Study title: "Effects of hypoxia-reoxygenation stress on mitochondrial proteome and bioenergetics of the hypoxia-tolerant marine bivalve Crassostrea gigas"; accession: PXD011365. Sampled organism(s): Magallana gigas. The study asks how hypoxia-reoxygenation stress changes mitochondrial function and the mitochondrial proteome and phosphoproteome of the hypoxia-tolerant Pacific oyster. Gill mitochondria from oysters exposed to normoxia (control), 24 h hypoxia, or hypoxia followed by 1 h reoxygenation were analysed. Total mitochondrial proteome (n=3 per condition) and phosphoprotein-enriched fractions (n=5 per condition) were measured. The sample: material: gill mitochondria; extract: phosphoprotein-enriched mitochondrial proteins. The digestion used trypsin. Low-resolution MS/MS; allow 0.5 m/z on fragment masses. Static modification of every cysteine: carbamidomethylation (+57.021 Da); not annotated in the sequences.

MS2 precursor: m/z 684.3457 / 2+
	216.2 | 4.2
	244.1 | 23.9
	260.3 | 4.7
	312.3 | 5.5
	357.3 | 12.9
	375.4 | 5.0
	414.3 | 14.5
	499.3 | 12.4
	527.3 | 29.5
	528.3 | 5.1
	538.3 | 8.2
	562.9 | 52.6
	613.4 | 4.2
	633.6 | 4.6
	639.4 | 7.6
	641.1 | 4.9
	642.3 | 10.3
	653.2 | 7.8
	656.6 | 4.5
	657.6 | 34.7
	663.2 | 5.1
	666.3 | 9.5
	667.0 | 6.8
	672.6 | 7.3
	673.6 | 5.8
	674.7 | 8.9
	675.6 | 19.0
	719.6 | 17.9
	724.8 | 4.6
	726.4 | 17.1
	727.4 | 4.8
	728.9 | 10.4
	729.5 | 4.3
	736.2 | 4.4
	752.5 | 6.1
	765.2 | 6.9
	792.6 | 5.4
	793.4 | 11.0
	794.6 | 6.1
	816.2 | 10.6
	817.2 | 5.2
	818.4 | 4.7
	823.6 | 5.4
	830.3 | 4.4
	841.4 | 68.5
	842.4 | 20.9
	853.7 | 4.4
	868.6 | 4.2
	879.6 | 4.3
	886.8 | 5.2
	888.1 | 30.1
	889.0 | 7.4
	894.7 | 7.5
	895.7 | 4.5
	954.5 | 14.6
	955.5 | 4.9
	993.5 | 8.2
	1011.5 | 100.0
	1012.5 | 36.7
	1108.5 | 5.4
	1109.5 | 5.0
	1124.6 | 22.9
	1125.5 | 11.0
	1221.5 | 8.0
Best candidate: GWIGIDSTYDLK, 0.99
Modified residues: none
Error: -0.0 ppm
Bond coverage: 10 of 11
Fragment annotation: 260.3: y2, 375.4: y3, 538.3: y4, 639.4: y5, 726.4: y6, 841.4: y7, 954.5: y8, 1011.5: y9, 1124.6: y10, 562.9: y10^2, 244.1: b2, 414.3: b4, 527.3: b5, 642.3: b6, 830.3: b8, 993.5: b9, 1108.5: b10, 1221.5: b11, 216.2: a2, 499.3: a5, 357.3: b3 or y3-18, 675.6: precursor-18^2, 528.3: b5 M+1, 727.4: y6 M+1, 842.4: y7 M+1, 955.5: y8 M+1, 1012.5: y9 M+1, 1125.5: y10 M+1